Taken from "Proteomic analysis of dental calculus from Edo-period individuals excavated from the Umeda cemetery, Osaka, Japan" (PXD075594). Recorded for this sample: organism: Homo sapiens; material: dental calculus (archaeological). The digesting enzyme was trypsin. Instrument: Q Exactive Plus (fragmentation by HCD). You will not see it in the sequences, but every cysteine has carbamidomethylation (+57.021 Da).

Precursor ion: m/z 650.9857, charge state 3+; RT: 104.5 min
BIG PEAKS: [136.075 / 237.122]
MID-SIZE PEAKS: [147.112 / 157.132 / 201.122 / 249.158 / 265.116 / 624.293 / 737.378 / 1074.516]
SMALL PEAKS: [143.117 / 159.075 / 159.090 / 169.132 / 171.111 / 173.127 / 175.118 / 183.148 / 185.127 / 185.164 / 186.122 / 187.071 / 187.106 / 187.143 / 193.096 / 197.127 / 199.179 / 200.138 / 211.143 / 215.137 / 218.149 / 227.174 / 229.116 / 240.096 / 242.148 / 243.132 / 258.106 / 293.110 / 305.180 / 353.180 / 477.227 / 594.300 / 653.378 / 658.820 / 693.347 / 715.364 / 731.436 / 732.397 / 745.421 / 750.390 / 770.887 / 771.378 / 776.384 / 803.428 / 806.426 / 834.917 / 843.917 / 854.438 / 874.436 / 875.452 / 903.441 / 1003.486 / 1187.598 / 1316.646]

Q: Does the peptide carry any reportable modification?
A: Yes - deamidation on N14.

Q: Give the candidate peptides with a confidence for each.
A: {"TYEQLELAEHIFGN(deam)SAK": "firm"}

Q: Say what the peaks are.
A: 147.112 [y1], 218.149 [y2], 305.180 [y3], 477.227 [y5], 624.293 [y6], 737.378 [y7], 874.436 [y8], 1003.486 [y9], 1074.516 [y10], 1187.598 [y11], 594.300 [y11 2+], 1316.646 [y12], 658.820 [y12 2+], 715.364 [y13 2+], 843.917 [y15 2+], 265.116 [b2], 200.138 [y2-H2O], 201.122 [y2-NH3], 770.887 [y14-NH3 2+], 834.917 [y15-H2O 2+], 237.122 [a2], 157.132 [LA-CO internal], 159.075 [SA internal], 185.127 [LA internal], 215.137 [LE-CO internal], 240.096 [EQ-H2O internal], 242.148 [QL internal], 243.132 [LE internal], 258.106 [EQ internal], 293.110 [YE internal], 136.075 [imm(Y)]

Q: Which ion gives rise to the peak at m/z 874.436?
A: m/z 874.436: y8, the last 8 residues (HIFGNSAK), charge 1+.

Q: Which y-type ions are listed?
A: y1, y2, y3, y5, y6, y7, y8, y9, y10, y11, y12, y13 and y15.